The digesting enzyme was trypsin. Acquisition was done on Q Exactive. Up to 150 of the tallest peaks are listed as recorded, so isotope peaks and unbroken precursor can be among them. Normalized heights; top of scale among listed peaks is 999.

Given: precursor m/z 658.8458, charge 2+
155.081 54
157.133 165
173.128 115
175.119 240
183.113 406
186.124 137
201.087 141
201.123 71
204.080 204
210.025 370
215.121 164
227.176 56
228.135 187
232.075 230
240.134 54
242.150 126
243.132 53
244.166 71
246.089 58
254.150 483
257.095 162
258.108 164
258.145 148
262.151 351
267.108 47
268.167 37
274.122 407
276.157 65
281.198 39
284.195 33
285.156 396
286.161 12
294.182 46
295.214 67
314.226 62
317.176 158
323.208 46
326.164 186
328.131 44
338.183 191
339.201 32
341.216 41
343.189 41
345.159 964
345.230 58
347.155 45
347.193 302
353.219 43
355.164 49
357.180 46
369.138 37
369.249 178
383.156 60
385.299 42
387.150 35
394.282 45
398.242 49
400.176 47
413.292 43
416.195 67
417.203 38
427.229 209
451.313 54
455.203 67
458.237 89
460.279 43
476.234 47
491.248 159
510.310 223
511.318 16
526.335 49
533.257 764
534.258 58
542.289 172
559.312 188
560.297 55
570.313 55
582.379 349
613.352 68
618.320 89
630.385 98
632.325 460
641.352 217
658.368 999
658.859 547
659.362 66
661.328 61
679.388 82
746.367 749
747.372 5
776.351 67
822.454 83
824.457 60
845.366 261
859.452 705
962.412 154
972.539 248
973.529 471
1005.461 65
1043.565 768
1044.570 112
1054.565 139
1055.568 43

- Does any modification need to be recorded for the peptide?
  Yes. To be listed: carbamidomethylation on C2.

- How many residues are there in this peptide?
  Residues: 12.

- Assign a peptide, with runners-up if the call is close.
    LC[+57.0215]ALLNVGEAEK (99%)

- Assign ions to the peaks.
  258.108 -> int GEA, 258.145 -> y2-H2O, 274.122 -> b2, 276.157 -> y2, 341.216 -> int LLN, 345.159 -> b3, 347.193 -> y3, 387.150 -> int GEAE, 476.234 -> y4, 533.257 -> y5, 534.258 -> y5 13C, 632.325 -> y6, 746.367 -> y7, 747.372 -> y7 13C, 859.452 -> y8, 972.539 -> y9, 1043.565 -> y10, 1044.570 -> y10 13C

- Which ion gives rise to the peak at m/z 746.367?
  The ion observed at m/z 746.367 is y7. It represents the last 7 residues (NVGEAEK), charge 1+.

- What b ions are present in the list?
  b2 and b3.